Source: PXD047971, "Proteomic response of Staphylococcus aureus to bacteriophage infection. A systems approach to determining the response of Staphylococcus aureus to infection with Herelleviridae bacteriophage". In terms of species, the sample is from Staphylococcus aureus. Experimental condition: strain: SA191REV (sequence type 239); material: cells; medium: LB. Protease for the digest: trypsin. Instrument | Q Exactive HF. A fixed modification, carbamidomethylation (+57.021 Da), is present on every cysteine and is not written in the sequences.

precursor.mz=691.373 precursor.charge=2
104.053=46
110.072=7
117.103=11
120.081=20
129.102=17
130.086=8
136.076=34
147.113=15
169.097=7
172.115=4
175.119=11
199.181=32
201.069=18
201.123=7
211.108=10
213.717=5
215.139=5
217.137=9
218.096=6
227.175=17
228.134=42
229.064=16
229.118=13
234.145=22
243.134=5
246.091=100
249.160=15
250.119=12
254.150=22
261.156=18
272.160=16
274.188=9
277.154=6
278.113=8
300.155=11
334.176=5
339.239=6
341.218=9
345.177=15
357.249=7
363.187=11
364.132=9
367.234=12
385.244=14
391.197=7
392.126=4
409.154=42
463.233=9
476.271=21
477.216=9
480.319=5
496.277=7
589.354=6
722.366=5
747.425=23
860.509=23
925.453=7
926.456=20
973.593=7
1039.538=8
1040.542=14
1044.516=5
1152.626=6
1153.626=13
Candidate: MNYILGTILESK
Estimated probability: 50%
Not ruled out: MNYIIGTILESK (50%)
Mass alone cannot separate the I and L versions.
Neutral mass: 1380.731 Da
Fragment assignments (first sequence):
ion	m/z
imm(M)	104.053
y1-18	129.102
y1-17	130.086
imm(Y)	136.076
y1	147.113
internal IL-28	199.181
internal TI	215.139
a2	218.096
internal IL	227.175
b2-17	229.064
y2	234.145
internal LE	243.134
b2	246.091
internal YI-28	249.160
internal NY-28	250.119
internal LGT-18	254.150
internal LGT	272.160
internal YI	277.154
internal NY	278.113
y3-18	345.177
y3	363.187
internal ILGT	385.244
internal NYI	391.197
b3-17	392.126
b3	409.154
y4	476.271
y5	589.354
y7	747.425
y8	860.509
y9	973.593